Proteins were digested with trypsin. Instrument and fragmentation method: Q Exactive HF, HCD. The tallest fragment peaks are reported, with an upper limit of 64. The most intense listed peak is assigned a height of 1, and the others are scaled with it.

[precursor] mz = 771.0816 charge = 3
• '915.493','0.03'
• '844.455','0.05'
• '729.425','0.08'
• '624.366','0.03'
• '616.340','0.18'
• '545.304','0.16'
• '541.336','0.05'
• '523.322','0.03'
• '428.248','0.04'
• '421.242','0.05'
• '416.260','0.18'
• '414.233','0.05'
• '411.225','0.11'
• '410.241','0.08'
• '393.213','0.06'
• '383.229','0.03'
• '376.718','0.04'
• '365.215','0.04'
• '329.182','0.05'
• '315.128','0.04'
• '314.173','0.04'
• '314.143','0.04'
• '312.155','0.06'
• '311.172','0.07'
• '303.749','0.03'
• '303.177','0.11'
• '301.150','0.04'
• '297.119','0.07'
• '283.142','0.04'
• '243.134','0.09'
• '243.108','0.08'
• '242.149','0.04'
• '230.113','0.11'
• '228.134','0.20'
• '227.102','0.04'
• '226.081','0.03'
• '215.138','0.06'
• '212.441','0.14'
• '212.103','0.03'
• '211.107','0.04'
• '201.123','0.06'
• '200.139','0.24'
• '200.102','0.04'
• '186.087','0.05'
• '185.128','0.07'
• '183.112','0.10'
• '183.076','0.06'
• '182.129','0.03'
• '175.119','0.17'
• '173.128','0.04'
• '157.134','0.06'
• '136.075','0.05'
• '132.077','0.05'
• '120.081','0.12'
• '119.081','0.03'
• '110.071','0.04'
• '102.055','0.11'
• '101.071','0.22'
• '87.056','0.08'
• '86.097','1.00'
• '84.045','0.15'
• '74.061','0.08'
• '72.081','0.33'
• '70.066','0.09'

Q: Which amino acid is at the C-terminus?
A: R = arginine.

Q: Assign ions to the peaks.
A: 72.081 V immonium | 74.061 T immonium | 84.045 E-H2O immonium | 86.097 L/I immonium | 87.056 N immonium | 101.071 a1 | 102.055 E immonium | 157.134 int. AL-CO | 173.128 int. VT-CO | 175.119 y1 | 183.112 int. VT-H2O | 185.128 int. AL | 186.087 int. AN | 200.102 int. QA | 200.139 a2 | 201.123 int. VT | 211.107 b2-NH3 | 212.103 int. TQ-H2O | 215.138 int. LT | 228.134 b2 | 230.113 int. TQ | 242.149 int. LQ | 243.108 int. NQ | 243.134 int. LE | 283.142 int. TQA-H2O | 297.119 int. EAN-H2O | 301.150 int. TQA | 303.177 y2 | 311.172 b3-H2O | 312.155 b3-NH3 | 314.143 int. ANQ | 314.173 int. ALE | 315.128 int. EAN | 329.182 b3 | 365.215 y6(2+) | 410.241 b4-H2O | 411.225 b4-NH3 | 414.233 int. LTQA | 416.260 y3 | 428.248 b4 | 523.322 b5-H2O | 541.336 b5 | 545.304 y4 | 616.340 y5 | 624.366 b6-H2O | 729.425 y6 | 844.455 y7 | 915.493 y8

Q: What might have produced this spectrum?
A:
1. QVTVLTQALEANQADLAELQR (firm, 99%)

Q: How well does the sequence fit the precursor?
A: Error in ppm: +2.2 (calculated m/z 771.0799).

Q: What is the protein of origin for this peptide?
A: Uncharacterized protein (FTRO_0021350, A0A3F3GZV6), residues 26 to 46.

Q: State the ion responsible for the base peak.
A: The ion observed at m/z 86.097 is L/I immonium. It represents the immonium ion of leucine or isoleucine.